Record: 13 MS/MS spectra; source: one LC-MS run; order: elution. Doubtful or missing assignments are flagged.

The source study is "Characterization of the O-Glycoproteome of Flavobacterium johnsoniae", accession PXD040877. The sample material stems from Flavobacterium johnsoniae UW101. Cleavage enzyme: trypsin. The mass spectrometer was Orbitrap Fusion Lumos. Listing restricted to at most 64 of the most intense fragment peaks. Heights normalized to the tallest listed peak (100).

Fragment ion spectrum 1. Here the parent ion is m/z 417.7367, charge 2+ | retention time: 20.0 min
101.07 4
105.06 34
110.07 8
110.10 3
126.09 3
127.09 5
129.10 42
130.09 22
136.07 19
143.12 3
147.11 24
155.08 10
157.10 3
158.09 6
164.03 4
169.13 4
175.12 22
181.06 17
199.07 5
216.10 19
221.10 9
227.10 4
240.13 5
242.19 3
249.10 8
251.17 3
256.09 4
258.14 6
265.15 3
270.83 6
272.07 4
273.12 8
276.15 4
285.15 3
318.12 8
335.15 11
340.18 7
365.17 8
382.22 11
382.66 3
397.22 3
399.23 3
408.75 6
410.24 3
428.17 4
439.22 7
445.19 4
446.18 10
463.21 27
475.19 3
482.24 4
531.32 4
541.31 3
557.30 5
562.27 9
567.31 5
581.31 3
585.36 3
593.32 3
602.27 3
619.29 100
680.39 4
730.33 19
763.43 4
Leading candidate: unassigned
Precursor neutral mass: 833.459 Da

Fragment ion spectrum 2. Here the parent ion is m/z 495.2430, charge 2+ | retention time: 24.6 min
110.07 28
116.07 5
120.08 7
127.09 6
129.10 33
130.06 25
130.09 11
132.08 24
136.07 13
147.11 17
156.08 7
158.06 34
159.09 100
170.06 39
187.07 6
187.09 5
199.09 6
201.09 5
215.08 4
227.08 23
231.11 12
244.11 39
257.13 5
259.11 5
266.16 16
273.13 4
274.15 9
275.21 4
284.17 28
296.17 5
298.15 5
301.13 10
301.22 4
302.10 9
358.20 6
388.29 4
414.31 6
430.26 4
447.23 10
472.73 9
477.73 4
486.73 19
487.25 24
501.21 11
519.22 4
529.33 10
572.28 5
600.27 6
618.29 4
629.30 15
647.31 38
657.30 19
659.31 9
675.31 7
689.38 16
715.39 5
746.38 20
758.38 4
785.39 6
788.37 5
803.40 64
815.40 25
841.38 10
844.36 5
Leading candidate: WGVGE(+14.02)YHK (probable, 90%)
Calculated monoisotopic mass: 988.4767 Da | Precursor neutral mass: 988.471 Da
Peak identities:
159.09  W immonium
803.40  y7
244.11  b2
647.31  y5
129.10  y1-H2O
284.17  y2
110.07  H immonium
746.38  y6
486.73  parent-NH3^2
147.11  y1
266.16  y2-H2O
629.30  y5-H2O
136.07  Y immonium
501.21  GE(+14.02)YH internal
130.09  y1-NH3
447.23  y3
301.13  YH internal
785.39  y7-H2O
572.28  y4-H2O
201.09  GE(+14.02) internal
273.13  YH-CO internal

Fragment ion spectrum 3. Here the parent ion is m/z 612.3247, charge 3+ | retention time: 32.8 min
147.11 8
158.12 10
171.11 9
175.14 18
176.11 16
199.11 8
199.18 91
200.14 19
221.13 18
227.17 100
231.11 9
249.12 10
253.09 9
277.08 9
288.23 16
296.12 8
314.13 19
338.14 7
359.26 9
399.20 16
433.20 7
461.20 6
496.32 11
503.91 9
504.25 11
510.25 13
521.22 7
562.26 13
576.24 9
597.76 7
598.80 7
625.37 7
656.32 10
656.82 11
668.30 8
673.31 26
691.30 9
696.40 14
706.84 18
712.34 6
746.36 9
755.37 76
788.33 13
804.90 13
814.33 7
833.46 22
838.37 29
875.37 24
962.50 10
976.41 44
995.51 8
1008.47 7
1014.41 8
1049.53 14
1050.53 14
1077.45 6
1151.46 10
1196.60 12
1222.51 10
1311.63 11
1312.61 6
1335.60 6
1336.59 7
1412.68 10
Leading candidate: no reliable match
Precursor neutral mass: 1833.952 Da

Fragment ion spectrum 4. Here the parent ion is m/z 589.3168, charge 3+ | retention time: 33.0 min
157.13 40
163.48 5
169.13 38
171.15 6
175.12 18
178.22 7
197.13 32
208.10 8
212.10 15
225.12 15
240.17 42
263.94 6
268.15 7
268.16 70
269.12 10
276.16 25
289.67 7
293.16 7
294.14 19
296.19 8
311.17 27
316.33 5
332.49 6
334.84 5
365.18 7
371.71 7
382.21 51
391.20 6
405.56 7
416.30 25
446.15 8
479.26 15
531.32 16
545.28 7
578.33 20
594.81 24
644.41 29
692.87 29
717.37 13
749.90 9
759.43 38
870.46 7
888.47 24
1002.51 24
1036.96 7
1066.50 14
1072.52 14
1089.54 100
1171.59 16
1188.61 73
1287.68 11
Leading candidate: (+26.02)-IQNPVVSNEDLDKIR (probable, 85%)
Calculated monoisotopic mass: 1764.9370 Da | Precursor neutral mass: 1764.929 Da
Peak identities:
1089.54  y9
1188.61  y10
268.16  b2
382.21  b3
240.17  a2
759.43  y6
169.13  PV-CO internal
197.13  PV internal
644.41  y5
692.87  y12^2
311.17  NPV internal
416.30  y3
594.81  y10^2
888.47  y7
1002.51  y8
578.33  b5
175.12  y1
1171.59  y10-NH3
531.32  y4
479.26  b4
212.10  NP internal
1072.52  y9-NH3
1287.68  y11
749.90  y13^2
296.19  PVV internal
446.15  SNED internal
371.71  y6-NH3^2
545.28  y9^2
365.18  b3-NH3
870.46  y7-H2O

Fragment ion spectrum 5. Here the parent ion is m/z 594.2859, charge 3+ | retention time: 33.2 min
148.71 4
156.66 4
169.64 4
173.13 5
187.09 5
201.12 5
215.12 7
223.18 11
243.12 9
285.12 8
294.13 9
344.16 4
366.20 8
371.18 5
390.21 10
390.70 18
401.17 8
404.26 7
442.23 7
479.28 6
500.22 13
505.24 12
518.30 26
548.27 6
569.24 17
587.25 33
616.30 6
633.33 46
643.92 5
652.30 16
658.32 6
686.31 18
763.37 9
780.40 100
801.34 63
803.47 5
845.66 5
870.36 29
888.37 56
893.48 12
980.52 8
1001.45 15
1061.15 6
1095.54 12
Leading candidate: M(+15.99)LQE(-18.01)SVDSLFDNTRK (uncertain, 50%); M(+15.99)LQES(-18.01)VDSLFDNTRK (outside chance, 10%)
The site of the modification is ambiguous.
Precursor neutral mass: 1779.836 Da
Peak identities under the best match:
780.40  y6
801.34  b7
888.37  b8
633.33  y5
587.25  b5
870.36  b8-H2O
518.30  y4
686.31  b6
390.70  y6^2
569.24  b5-H2O
1001.45  b9
500.22  b4
893.48  y7
1095.54  y9
243.12  b2-H2O
763.37  y6-NH3
980.52  y8
404.26  y3
548.27  y9^2
658.32  a6
616.30  y5-NH3
173.13  SL-CO internal
201.12  SL internal
371.18  b3-H2O

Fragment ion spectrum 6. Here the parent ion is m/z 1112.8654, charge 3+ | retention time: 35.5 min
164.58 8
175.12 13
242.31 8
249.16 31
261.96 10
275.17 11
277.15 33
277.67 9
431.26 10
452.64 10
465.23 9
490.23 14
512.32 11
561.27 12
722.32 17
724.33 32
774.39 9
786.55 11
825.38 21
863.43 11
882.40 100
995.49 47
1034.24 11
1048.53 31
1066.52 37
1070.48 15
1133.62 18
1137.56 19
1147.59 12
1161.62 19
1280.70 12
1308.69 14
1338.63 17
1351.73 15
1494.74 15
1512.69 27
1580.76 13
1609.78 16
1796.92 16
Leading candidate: IYIAESRTNIFADDNVSSSNAALGTYASNNR at M+2 (secure, 99%)
Calculated monoisotopic mass: 3333.5862 Da | Precursor neutral mass: 3335.574 Da (M+2 peak)
Peak identities:
882.40  y8
995.49  y9
1066.52  y10
277.15  b2
724.33  y6
249.16  a2
1512.69  y15
825.38  y7
1137.56  y11
1161.62  b10
1338.63  y13
1609.78  b14
490.23  y4
1308.69  b11
175.12  y1
561.27  y5

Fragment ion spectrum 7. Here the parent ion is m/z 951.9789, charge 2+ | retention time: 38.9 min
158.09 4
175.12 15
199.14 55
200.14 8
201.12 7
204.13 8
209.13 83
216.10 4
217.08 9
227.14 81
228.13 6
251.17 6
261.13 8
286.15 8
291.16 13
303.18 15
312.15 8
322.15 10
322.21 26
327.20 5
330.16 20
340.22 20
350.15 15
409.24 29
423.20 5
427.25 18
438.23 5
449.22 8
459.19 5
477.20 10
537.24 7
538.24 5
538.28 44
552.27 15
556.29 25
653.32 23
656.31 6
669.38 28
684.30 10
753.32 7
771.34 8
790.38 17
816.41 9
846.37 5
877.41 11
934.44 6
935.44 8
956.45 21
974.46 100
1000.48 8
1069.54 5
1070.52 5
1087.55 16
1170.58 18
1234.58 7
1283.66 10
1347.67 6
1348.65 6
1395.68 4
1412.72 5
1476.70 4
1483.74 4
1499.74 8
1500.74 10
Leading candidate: (+26.02)-ISISELM(+15.99)LPSHTNFSGK (probable, 90%)
Calculated monoisotopic mass: 1901.9557 Da | Precursor neutral mass: 1901.943 Da
Peak identities:
974.46  y9
209.13  b2-H2O
227.14  b2
199.14  a2
538.28  b5-H2O
409.24  b4-H2O
669.38  b6
322.21  b3-H2O
556.29  b5
653.32  y6
956.45  y9-H2O
340.22  b3
330.16  ISE internal
1170.58  y11-CH4SO
427.25  b4
790.38  y7
1087.55  y10
552.27  y5
291.16  y3
877.41  y8
1283.66  y12-CH4SO
477.20  SELM(+15.99) internal
1500.74  y14-CH4SO M+1
684.30  PSHTNF internal
816.41  b7
217.08  SE internal
204.13  y2
312.15  ISE-H2O internal
1499.74  y14-CH4SO
261.13  LM(+15.99) internal
537.24  PSHTN internal
1234.58  y11
201.12  SI internal
1347.67  y12
1070.52  y10-NH3
423.20  PSHT internal
1069.54  y10-H2O
438.23  y4
1476.70  y13
216.10  TN internal

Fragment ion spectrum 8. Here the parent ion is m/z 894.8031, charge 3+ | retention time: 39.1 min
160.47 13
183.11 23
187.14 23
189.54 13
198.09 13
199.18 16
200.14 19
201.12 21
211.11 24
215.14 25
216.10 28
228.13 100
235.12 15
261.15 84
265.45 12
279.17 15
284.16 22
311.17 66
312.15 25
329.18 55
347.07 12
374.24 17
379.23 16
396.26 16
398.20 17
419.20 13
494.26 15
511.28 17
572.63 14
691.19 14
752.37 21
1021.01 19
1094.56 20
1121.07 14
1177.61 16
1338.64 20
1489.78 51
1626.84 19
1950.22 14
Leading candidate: LNTLSLGNSGVHPSVINLM(+31.99)SELINK (outside chance, 35%)
Precursor neutral mass: 2681.387 Da
Peak identities:
228.13  b2
261.15  y2
311.17  b3-H2O
329.18  b3
1489.78  y13
216.10  NT internal
312.15  b3-NH3
215.14  TL internal
211.11  b2-NH3
183.11  LS-H2O internal
187.14  TL-CO internal
284.16  PSV internal
201.12  LS internal
1626.84  y14
200.14  a2
1021.01  y19^2
511.28  b5-H2O
374.24  y3
1177.61  y22^2
235.12  HP internal
1121.07  y21^2
198.09  NT-H2O internal

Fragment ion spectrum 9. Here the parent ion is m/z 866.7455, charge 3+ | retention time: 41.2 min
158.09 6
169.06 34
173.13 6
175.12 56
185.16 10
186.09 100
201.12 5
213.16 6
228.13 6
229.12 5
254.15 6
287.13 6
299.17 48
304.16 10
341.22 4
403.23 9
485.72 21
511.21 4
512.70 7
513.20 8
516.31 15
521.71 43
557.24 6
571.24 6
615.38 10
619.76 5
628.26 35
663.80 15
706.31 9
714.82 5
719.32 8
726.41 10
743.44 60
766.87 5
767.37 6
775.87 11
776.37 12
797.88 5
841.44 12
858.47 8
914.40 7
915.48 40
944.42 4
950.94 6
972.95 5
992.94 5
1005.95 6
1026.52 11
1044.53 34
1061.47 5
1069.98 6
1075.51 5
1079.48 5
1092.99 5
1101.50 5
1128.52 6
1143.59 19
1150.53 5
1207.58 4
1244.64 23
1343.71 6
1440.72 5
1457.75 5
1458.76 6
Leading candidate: GQLVQEFSDVNVTVEGDQVLVER plus a calcium ion in place of two protons (+37.947 Da), site not determined (probable, 90%)
Precursor neutral mass: 2597.215 Da
Peak identities:
186.09  b2
743.44  y6
175.12  y1
299.17  b3
915.48  y8
169.06  b2-NH3
1044.53  y9
1244.64  y11
1143.59  y10
516.31  y4
841.44  y7-NH3
1026.52  y9-H2O
304.16  y2
615.38  y5
185.16  LV-CO internal
726.41  y6-NH3
403.23  y3
858.47  y7
228.13  VQ internal
287.13  y2-NH3
173.13  VT-CO internal
1458.76  y13 M+1
1343.71  y12
213.16  LV internal
158.09  a2
201.12  VT internal
1457.75  y13
229.12  VE internal
1150.53  y20^2
1440.72  y13-NH3
341.22  QLV internal

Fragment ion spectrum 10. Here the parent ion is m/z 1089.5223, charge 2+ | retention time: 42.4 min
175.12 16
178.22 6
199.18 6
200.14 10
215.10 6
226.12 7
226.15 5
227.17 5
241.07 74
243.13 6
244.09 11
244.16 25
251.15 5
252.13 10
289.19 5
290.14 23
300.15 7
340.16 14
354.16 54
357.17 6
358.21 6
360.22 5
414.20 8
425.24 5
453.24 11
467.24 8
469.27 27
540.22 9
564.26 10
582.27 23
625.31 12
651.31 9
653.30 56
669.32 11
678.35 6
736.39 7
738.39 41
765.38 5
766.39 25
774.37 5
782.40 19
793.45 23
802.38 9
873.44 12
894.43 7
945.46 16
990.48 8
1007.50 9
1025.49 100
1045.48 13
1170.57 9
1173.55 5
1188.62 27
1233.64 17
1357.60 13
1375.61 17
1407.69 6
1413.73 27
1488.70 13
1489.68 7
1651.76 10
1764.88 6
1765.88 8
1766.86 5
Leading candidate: GLNELYLW(+15.99)QGDVANLADDR (uncertain, 40%)
Precursor neutral mass: 2177.030 Da
Peak identities:
290.14  y2
1375.61  y12
175.12  y1
1045.48  y10
1488.70  y13
1357.60  y12-H2O
873.44  y8
1651.76  y14
414.20  b4
774.37  y7
1173.55  y11

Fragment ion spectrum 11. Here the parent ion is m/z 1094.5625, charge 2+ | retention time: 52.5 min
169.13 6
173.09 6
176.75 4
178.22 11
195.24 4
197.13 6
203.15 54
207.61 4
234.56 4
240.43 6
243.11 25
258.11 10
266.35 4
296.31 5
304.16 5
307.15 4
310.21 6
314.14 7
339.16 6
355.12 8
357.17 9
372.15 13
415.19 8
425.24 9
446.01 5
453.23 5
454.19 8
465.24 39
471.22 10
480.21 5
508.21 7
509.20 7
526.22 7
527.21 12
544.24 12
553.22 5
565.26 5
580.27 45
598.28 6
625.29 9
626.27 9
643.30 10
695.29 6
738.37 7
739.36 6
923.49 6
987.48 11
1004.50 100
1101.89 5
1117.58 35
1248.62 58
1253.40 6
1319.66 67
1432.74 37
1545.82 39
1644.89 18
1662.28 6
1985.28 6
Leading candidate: TANQEVLLAMLPVLDDFDR(+28.03) (probable, 90%)
Calculated monoisotopic mass: 2187.1246 Da | Precursor neutral mass: 2187.110 Da
Peak identities:
1004.50  y8
1319.66  y11
1248.62  y10
203.15  y1
580.27  y4
1545.82  y13
465.24  y3
1432.74  y12
1117.58  y9
243.11  NQ internal
1644.89  y14
372.15  NQE internal
544.24  b5
527.21  b5-NH3
987.48  y8-NH3
258.11  QE internal
643.30  b6
471.22  NQEV internal
357.17  QEV internal
626.27  b6-NH3
625.29  b6-H2O
425.24  PVLD internal
415.19  b4
526.22  b5-H2O
738.37  b7-H2O
314.14  ANQ internal
310.21  LPV internal
695.29  y5
169.13  PV-CO internal
339.16  QEV-H2O internal
739.36  b7-NH3
173.09  b2
197.13  PV internal

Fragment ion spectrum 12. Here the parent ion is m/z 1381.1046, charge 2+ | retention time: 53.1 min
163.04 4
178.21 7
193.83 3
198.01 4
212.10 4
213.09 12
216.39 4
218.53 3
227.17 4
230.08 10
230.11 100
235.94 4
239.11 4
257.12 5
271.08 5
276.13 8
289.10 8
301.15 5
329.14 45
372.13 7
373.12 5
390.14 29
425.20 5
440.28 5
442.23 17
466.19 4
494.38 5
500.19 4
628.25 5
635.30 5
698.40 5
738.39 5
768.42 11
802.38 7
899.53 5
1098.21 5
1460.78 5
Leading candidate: NDVLLNVGTQNFFDEDFFQQC(+57.02)PN (probable, 90%)
Calculated monoisotopic mass: 2760.2126 Da | Precursor neutral mass: 2760.195 Da
Peak identities:
230.11  y2
329.14  b3
390.14  y3
442.23  b4
213.09  y2-NH3
768.42  b7
230.08  b2
289.10  QC(+57.02) internal
276.13  FQ internal
372.13  y3-H2O
257.12  QQ internal
373.12  y3-NH3
301.15  a3
440.28  VLLN internal
425.20  b4-NH3
500.19  y4-H2O
212.10  y2-H2O
227.17  LL internal

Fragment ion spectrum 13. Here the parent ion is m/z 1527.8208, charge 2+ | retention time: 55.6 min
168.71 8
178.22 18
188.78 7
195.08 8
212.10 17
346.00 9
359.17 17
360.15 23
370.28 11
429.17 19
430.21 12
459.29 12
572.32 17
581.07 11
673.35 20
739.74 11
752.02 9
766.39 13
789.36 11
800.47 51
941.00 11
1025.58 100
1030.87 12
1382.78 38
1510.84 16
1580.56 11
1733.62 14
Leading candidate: GLPNFAPFDSIIVTAGAPFIPQPLMAQLK at M+1 (uncertain, 60%)
Precursor neutral mass: 3053.627 Da (M+1 peak)
Peak identities:
1025.58  y9
800.47  y7
1382.78  y12
360.15  PFD internal
673.35  PFDSII internal
212.10  PN internal
359.17  PNF internal
1510.84  y14
459.29  y4
430.21  PNFA internal